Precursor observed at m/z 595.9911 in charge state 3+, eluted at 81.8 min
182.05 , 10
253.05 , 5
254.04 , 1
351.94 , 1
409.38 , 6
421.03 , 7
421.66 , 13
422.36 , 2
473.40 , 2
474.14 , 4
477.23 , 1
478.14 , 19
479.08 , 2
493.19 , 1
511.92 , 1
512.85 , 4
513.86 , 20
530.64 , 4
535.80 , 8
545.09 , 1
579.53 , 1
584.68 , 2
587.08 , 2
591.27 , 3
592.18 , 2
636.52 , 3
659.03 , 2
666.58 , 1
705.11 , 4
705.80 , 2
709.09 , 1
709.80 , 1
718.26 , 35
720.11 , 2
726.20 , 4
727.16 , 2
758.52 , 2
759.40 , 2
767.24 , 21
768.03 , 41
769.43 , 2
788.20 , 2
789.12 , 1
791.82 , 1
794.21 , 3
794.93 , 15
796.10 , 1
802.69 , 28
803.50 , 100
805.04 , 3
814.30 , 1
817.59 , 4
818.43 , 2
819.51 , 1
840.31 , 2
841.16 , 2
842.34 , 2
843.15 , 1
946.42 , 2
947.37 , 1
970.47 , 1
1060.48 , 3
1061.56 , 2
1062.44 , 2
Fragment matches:
182.05	y1 +Y
253.05	y2 +A
726.20	y7
817.59	b5
1060.48	b7 +EN
530.64	b7 2+
636.52	b10 2+ +PGG
767.24	b12 2+ +YV
802.69	b13 2+ +A
718.26	b4 or b11 2+
727.16	y7 isotope
818.43	b5 isotope
1061.56	b7 isotope
Plausible peptides: {"[TMT6plex]-LVYLVENPGGYVAY": 0.90}
Modified residues: a TMT 6/10/11-plex tag on the N-terminus; Elemental formula: C83[13C]4H129N16[15N]O23; Error: -2.1 ppm; Bonds covered: 5 of 13; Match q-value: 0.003; Species: Homo sapiens

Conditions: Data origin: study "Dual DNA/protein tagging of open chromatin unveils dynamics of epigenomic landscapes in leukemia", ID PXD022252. Organism: Homo sapiens. Sample details: material: nuclear lysate; extract: streptavidin enrichment of biotin-tagged chromatin proteins. Digested with trypsin. Fragmentation by CID; spectra measured on LTQ Orbitrap. Fragment tolerance: 0.5 m/z.